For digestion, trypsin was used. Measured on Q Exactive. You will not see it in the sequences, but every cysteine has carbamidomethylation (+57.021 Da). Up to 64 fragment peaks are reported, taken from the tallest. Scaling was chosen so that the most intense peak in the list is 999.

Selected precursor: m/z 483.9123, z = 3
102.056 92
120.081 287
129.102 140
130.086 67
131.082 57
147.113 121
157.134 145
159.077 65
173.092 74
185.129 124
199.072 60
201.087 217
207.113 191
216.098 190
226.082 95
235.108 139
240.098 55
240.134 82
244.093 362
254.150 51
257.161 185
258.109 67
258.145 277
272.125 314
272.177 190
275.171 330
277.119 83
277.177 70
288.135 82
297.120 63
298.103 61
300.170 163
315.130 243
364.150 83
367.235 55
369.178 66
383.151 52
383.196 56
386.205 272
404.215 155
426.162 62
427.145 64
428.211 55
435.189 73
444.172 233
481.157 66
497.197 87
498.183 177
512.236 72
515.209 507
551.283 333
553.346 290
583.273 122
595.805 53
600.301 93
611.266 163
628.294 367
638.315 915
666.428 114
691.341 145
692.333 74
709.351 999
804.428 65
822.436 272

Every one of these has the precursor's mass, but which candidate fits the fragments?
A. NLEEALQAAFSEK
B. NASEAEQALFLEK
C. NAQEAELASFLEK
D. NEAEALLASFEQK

D fits best.

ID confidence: 99%
Peak labels:
147.113,y1
275.171,y2
404.215,y3
551.283,y4
638.315,y5
709.351,y6
822.436,y7
244.093,b2
315.130,b3
444.172,b4
515.209,b5
628.294,b6
129.102,y1-H2O
130.086,y1-NH3
257.161,y2-H2O
258.145,y2-NH3
386.205,y3-H2O
691.341,y6-H2O
804.428,y7-H2O
226.082,b2-H2O
297.120,b3-H2O
298.103,b3-NH3
426.162,b4-H2O
427.145,b4-NH3
497.197,b5-H2O
498.183,b5-NH3
611.266,b6-NH3
216.098,a2
600.301,a6
131.082,internal-AS-CO
157.134,internal-AL-CO
159.077,internal-AS
173.092,internal-EA-CO
185.129,internal-AL
201.087,internal-EA
207.113,internal-SF-CO
235.108,internal-SF
240.098,internal-EQ-H2O
258.109,internal-EQ
272.125,internal-AEA
277.119,internal-FE
364.150,internal-SFE
435.189,internal-ASFE
102.056,imm. E
120.081,imm. F